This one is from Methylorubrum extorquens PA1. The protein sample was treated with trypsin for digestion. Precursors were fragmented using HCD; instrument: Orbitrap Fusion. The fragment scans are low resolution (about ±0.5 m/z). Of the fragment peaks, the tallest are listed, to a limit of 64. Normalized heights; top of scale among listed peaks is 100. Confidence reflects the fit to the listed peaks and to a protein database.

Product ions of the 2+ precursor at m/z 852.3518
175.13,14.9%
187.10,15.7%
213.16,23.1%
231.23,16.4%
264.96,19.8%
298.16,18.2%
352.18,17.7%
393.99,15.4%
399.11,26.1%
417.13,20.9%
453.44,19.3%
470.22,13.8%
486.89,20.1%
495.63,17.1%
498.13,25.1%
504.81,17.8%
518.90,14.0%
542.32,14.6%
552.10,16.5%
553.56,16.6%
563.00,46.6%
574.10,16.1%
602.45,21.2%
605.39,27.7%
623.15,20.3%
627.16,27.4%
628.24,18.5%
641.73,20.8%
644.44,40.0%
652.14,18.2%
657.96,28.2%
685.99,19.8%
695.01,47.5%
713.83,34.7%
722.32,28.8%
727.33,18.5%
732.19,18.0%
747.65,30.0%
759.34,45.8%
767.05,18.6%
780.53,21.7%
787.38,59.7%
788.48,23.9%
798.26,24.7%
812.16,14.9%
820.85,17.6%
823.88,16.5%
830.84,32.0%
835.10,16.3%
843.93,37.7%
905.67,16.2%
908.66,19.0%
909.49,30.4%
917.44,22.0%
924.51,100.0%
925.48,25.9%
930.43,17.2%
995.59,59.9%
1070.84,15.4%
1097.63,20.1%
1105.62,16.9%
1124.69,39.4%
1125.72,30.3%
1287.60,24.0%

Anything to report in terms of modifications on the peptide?
Modified: yes (carbamidomethylation on C9).

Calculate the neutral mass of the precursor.
1702.689 Da; that is (m/z − 1.00728) times 2.

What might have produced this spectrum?
GEETYEAHC[+57.0215]TSTYR (confidence 0.99)

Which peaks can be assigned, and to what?
175.13 [y1+], 187.10 [b2+], 298.16 [b3-H2O+], 399.11 [b4-H2O+], 417.13 [b4+], 563.00 [y9++], 627.16 [y5+], 644.44 [y10++], 695.01 [y11++], 759.34 [y12++], 780.53 [b7+], 787.38 [y6+], 788.48 [y6+ isotope], 823.88 [y13++], 917.44 [b8+], 924.51 [y7+], 925.48 [y7+ isotope], 995.59 [y8+], 1124.69 [y9+], 1125.72 [y9+ isotope], 1287.60 [y10+]